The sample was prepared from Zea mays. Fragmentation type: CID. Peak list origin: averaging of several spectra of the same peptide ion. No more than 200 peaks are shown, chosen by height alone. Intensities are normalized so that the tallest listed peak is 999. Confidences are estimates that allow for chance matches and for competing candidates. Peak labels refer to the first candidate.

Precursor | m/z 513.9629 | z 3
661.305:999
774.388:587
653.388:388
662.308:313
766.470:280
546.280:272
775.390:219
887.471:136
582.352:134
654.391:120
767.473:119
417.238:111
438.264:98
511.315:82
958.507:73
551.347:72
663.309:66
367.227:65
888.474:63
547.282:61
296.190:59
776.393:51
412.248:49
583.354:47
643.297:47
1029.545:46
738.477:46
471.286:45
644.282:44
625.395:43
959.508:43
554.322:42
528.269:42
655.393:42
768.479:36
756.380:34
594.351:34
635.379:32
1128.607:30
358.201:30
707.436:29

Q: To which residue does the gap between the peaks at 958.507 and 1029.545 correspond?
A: The interval measures 71.038 and matches alanine (A), residue mass 71.037.

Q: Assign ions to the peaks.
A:
661.305,y5
774.388,y6
653.388,b7
662.308,y5 isotope
766.470,b8
546.280,y4
775.390,y6 isotope
887.471,y7
582.352,b6
654.391,b7 isotope
767.473,b8 isotope
417.238,y3
438.264,internal PVVAA
511.315,b5
958.507,y8
551.347,internal PVVAAL
663.309,y5 2nd isotope
367.227,internal PVVA
888.474,y7 isotope
547.282,y4 isotope
296.190,internal PVV
776.393,y6 2nd isotope
412.248,b4
583.354,b6 isotope
643.297,y5-H2O
1029.545,y9
738.477,a8
644.282,y5-NH3
625.395,a7
959.508,y8 isotope
528.269,y4-H2O
655.393,b7 2nd isotope
768.479,b8 2nd isotope
756.380,y6-H2O
635.379,b7-H2O
1128.607,y10

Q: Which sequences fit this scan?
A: SKPVVAALIDELER
Match confidence: near certain, 99%
Could also be: none found

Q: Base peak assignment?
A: m/z 661.305 is y5: the last 5 residues (DELER), charge 1+.

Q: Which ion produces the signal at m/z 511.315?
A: Peak m/z 511.315 -> b5: the first 5 residues (SKPVV), charge 1+.

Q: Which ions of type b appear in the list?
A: b4, b5, b6, b7 and b8.